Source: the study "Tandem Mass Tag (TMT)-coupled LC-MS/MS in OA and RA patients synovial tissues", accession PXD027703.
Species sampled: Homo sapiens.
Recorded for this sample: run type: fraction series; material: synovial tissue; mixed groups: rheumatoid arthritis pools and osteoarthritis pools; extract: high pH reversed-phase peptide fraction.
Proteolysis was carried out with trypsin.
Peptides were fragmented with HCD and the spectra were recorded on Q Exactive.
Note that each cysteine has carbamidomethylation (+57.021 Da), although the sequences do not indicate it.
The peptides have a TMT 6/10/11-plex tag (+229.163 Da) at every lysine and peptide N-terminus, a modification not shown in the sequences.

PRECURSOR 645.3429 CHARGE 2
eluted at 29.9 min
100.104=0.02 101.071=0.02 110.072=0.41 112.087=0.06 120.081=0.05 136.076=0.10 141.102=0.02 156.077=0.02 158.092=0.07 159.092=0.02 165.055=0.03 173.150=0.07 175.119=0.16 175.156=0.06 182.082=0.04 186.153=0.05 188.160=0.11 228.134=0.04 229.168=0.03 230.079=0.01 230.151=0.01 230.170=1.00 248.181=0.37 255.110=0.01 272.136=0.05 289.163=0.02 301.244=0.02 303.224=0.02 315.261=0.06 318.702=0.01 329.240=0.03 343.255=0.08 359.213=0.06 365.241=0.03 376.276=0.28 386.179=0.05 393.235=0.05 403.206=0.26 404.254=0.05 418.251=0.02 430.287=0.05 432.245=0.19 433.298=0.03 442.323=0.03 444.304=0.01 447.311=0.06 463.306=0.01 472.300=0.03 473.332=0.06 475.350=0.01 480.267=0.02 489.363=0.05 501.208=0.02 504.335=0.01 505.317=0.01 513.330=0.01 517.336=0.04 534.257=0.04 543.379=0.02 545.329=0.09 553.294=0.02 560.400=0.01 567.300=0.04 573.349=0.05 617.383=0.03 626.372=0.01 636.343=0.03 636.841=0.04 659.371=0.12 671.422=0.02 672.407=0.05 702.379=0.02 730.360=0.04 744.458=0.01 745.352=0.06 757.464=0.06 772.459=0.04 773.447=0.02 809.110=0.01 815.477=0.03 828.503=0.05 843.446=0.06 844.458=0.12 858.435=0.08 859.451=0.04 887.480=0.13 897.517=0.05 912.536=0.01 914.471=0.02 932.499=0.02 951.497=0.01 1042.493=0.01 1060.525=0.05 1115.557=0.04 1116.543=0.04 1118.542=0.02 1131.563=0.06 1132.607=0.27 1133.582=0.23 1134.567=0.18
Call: W[Oxidation]INLDNNR 90%
Mods: oxidation on W1
Theoretical neutral mass: 1288.6727 Da
Precursor mass error: -1.1 ppm
Source protein: Prolargin (PRELP, P51888)
Protein positions: 130-137
Taxon: Homo sapiens
Measured neutral mass: 1288.671 Da
Stretches of unproven order: none
Fragment matches:
ion	m/z
immonium R-NH3	112.087
y1-NH3	158.092
immonium W	159.092
y1	175.119
cleaved tag	230.170
y2-NH3	272.136
y2	289.163
y3-NH3	386.179
y3	403.206
a1	404.254
b1	432.245
y4-NH3	501.208
a2	517.336
b2	545.329
prec-H2O 2+	636.343
prec-NH3 2+	636.841
b3	659.371
a4	744.458
y6	745.352
b4	772.459
y7	858.435
b5	887.480
b7	1115.557